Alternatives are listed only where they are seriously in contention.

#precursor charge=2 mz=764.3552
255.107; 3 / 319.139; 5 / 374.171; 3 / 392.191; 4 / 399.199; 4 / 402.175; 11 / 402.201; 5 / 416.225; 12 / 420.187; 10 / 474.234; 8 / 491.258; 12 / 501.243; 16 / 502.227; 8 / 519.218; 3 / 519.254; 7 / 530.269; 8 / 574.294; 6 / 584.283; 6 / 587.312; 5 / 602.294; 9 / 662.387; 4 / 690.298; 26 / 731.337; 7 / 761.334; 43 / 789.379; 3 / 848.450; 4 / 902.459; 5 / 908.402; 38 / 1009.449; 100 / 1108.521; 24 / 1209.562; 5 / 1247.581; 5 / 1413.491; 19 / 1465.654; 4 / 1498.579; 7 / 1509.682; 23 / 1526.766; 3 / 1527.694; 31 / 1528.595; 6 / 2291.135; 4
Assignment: FGNTVTFAC[Carbamidomethyl]NPGSR, very strong
Modifications: carbamidomethylation on C9; Calculated monoisotopic mass: 1526.6936 Da; Precursor error: +1.5 ppm; Intensity explained: 73%; Order not fixed by the main ion series: F1-N3, P11-R14
Fragment annotation: 1009.449 is y9, 761.334 is y7, 908.402 is y8, 1527.694 is precursor, 690.298 is y6, 1108.521 is y10, 501.243 is b5-18, 416.225 is y4, 491.258 is a5, 402.175 is b4-18, 420.187 is b4, 602.294 is b6-18, 502.227 is b5-17, 530.269 is y5, 519.254 is b5, 319.139 is b3, 1209.562 is y11, 392.191 is a4, 399.199 is y4-17

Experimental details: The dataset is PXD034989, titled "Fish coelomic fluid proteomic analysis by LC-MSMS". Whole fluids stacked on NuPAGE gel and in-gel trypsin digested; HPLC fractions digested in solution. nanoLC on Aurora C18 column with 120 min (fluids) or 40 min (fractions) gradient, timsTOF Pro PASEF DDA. The proteins were cleaved with trypsin. Acquired on timsTOF Pro.